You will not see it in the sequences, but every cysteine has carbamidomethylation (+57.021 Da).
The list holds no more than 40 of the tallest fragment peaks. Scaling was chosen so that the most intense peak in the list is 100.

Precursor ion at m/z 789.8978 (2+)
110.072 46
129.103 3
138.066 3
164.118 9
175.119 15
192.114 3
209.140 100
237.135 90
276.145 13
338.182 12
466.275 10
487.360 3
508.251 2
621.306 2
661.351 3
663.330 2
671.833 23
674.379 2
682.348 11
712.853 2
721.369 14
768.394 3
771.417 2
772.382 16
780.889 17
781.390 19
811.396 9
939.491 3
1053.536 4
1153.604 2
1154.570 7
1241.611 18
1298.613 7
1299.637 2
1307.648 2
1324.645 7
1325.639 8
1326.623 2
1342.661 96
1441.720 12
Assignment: HVTSTNKESEKYR (confidence 0.99)
Mods: none
Formula: C66H107N21O24
Explained intensity: 88%
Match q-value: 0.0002
Protein's organism: Homo sapiens
Precursor neutral mass: 1577.781 Da
Order not shown by the fragments: S9-E10
Peak labels:
110.07,immonium H
175.12,y1
209.14,a2
237.14,b2
338.18,b3
466.28,y3
508.25,b5-H2O
621.31,b11²⁺
663.33,y11-NH3²⁺
671.83,y11²⁺
682.35,y5
712.85,y12-NH3²⁺
721.37,y12²⁺
768.39,b7
780.89,precursor-H2O²⁺
781.39,precursor-NH3²⁺
811.40,y6
939.49,y7
1053.54,y8
1154.57,y9
1241.61,b11
1324.65,y11-H2O
1325.64,y11-NH3
1342.66,y11
1441.72,y12

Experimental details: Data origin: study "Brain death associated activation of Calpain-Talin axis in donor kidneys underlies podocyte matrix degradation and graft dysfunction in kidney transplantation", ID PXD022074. Derived from Homo sapiens. Sample details: run type: fraction series; material: kidney cortex biopsy, pooled; fraction: gel slice 13. Protein cleavage by trypsin. Source instrument: Q Exactive HF.